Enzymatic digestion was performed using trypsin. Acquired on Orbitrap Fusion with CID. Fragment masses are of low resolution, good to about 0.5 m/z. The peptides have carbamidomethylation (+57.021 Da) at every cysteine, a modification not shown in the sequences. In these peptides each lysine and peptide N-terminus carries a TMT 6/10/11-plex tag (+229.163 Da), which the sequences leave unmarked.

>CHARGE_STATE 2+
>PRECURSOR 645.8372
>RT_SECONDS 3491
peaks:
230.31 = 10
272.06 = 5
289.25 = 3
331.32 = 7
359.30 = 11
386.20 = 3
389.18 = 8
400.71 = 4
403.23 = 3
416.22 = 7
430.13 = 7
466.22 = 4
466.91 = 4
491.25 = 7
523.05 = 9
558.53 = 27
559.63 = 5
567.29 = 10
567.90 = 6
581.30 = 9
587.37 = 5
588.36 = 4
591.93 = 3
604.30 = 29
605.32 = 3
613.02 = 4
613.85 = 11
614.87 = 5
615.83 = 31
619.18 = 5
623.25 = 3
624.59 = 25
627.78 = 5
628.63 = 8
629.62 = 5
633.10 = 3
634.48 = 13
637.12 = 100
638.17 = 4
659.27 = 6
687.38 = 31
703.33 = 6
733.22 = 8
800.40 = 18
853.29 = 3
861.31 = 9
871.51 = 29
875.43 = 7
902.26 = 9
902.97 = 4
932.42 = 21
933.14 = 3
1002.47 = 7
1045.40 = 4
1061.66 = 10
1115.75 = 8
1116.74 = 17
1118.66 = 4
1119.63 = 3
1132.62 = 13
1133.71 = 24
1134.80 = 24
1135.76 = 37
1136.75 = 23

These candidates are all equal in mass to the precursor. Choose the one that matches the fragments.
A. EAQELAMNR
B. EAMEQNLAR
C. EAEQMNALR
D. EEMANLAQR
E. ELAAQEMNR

Choice A, EAQELAMNR. b and y ions matched: 15 for A, 7 for B, 9 for C, 5 for D and 8 for E.

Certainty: 99%
Marked peaks: 272.06 [y2-NH3], 289.25 [y2], 331.32 [a1], 359.30 [b1], 403.23 [y3-NH3], 430.13 [b2], 466.91 [y8^2+], 491.25 [y4], 558.53 [b3], 559.63 [b3 iso1], 587.37 [y5-NH3], 604.30 [y5], 605.32 [y5 iso1], 637.12 [precursor-H2O^2+], 687.38 [b4], 800.40 [b5], 861.31 [y7], 871.51 [b6], 932.42 [y8], 1002.47 [b7], 1116.74 [b8]